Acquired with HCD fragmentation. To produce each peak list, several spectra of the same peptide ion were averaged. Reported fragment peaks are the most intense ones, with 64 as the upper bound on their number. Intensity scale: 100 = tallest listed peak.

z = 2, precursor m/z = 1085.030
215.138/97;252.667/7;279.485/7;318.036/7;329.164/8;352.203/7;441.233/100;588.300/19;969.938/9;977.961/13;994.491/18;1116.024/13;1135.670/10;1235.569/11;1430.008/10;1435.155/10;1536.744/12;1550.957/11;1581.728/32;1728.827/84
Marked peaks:
215.14	y2 +PV
441.23	y4 +PE
588.30	y5 +F
994.49	y8 +KDY
1536.74	y13
1581.73	b16
1728.83	b17 +F
977.96	b19²⁺ +PE
Match: STSGGTAALGC(+57.02)LVKDYFPEPV
Probability correct: 90%
Alternatives: nothing close
Modified residues: carbamidomethylation on C11 | Monoisotopic mass: 2168.0460 Da | Cleavages seen: 5 of 20